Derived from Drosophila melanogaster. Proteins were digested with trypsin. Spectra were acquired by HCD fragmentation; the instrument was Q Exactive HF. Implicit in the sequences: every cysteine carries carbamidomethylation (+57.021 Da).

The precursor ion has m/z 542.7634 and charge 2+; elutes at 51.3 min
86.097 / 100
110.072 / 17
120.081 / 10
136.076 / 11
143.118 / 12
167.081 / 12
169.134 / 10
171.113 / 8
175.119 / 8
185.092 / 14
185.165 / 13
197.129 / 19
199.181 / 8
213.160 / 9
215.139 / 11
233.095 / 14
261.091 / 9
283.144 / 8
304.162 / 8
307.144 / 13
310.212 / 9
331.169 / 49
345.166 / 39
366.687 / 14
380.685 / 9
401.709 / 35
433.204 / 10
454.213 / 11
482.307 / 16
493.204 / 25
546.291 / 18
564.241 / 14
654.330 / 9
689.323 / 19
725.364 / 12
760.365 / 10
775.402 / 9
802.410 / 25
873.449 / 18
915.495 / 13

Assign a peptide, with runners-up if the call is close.
EMVASIFCK
Match probability: 0.99

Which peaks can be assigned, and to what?
86.097 is L/I immonium, 120.081 is F immonium, 233.095 is a2, 261.091 is b2, 307.144 is y2, 454.213 is y3, 654.330 is y5, 725.364 is y6, 760.365 is b7-H2O

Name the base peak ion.
Peak m/z 86.097 -> L/I immonium: the immonium ion of leucine or isoleucine.

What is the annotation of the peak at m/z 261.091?
At m/z 261.091: b2, corresponding to the first 2 residues (EM), charge 1+.